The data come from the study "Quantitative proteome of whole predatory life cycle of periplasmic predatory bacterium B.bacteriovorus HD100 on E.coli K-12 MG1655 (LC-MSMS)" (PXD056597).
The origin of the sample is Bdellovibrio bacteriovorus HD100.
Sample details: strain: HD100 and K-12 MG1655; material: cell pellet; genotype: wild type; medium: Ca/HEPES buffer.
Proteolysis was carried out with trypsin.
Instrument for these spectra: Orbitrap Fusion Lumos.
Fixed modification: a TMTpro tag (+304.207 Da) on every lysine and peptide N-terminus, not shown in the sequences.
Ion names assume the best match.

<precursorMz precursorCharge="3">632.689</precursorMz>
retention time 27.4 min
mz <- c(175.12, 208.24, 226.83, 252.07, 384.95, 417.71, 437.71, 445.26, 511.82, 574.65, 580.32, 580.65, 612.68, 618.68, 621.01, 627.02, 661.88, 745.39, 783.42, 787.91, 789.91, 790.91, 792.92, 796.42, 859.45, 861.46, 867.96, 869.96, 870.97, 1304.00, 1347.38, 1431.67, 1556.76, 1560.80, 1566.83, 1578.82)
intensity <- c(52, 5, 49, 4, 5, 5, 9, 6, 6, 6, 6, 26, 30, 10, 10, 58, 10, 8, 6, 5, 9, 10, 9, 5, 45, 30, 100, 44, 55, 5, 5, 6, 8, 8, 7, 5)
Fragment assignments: 175.12 is y1; 445.26 is y3; 437.71 is y7(2+); 511.82 is b4(2+); 661.88 is b7(2+); 783.42 is b9(2+); 861.46 is b10(2+); 627.02 is precursor-17(3+)
Proposed sequence: KGVEGNEENRR 0.98
Elemental formula: C66[13C]14H136N22[15N]4O26
Calculated mass: 1895.0470 Da
Matched intensity: 27%
Bond coverage: 5 of 10
Protein match: ABC-type transport system involved in gliding motility (gldG, Q6MP41)
Protein positions: 128-138
Protein's organism: Bdellovibrio bacteriovorus
Order not shown by the fragments: K1-E4, G5-E7